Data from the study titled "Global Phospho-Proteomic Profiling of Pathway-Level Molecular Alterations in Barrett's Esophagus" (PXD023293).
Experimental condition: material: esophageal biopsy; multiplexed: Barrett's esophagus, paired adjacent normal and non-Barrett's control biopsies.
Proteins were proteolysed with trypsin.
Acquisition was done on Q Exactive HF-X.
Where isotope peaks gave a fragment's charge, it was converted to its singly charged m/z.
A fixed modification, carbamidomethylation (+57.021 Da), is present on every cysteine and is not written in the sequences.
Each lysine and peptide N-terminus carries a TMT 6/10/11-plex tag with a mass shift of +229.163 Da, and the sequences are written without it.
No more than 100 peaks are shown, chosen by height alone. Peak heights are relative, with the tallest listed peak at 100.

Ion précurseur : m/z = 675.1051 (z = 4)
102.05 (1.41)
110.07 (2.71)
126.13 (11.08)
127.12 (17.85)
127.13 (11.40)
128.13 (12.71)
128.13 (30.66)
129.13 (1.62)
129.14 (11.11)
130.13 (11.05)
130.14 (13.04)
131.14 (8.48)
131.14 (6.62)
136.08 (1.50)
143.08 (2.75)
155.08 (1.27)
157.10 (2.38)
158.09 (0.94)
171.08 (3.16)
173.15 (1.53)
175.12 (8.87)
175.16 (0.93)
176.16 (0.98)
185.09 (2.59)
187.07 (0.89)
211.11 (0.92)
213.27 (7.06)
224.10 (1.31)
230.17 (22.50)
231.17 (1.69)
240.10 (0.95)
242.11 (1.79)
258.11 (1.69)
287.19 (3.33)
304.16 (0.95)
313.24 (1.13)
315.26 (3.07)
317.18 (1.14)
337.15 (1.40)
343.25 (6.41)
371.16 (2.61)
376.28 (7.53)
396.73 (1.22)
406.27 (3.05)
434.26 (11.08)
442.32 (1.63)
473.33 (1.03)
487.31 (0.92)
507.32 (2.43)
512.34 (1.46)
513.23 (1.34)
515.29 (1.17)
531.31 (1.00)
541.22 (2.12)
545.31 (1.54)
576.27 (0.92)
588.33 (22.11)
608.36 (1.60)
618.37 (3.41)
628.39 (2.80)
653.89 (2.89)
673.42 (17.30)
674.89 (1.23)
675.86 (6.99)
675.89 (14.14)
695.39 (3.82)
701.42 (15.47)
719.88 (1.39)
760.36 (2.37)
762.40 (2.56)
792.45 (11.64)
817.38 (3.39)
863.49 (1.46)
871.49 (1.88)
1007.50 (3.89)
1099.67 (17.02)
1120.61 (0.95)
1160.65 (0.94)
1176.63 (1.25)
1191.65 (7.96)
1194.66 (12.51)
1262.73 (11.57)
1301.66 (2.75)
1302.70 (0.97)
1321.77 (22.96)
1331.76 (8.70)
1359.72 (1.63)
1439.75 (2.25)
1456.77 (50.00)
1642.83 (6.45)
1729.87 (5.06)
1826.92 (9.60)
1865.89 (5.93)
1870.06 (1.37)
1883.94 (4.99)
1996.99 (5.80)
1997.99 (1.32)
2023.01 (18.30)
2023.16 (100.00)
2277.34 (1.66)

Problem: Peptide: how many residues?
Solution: Number of residues: 24.

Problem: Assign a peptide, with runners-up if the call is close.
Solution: GFPGLP[Oxidation]GPSGEPGKQGPSGASGER
Estimated confidence: 90%

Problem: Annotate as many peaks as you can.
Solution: 175.12 (y1+) | 304.16 (y2+) | 576.27 (y6+) | 760.36 (y8+) | 817.38 (y9+) | 1302.70 (y11+) | 1359.72 (y12+) | 1456.77 (y13+) | 1642.83 (y15+) | 1729.87 (y16+) | 1826.92 (y17+) | 1883.94 (y18+) | 1996.99 (y19+) | 287.19 (b1+) | 434.26 (b2+) | 531.31 (b3+) | 588.33 (b4+) | 701.42 (b5+) | 871.49 (b7+) | 158.09 (y1-NH3+) | 1439.75 (y13-NH3+) | 719.88 (y13-H2O++) | 406.27 (a2+) | 673.42 (a5+) | 224.10 (internal GPS-H2O) | 242.11 (internal GPS) | 371.16 (internal PSGE) | 512.34 (internal PGK) | 541.22 (internal P[Oxidation]GPSGE) | 102.05 (Imm-E) | 230.17 (cleaved tag) | 126.13 (tag reporter) | 127.12 (tag reporter) | 127.13 (tag reporter) | 128.13 (tag reporter) | 128.13 (tag reporter) | 129.13 (tag reporter) | 129.14 (tag reporter) | 130.13 (tag reporter) | 130.14 (tag reporter) | 131.14 (tag reporter) | 131.14 (tag reporter) | 231.17 (cleaved tag iso1) | 1997.99 (y19+ iso1)

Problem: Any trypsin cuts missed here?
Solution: Missed after K14; count 1.

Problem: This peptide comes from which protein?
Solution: Collagen alpha-1(I) chain (COL1A1, P02452), residues 971 to 994.

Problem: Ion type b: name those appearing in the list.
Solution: b1, b2, b3, b4, b5 and b7.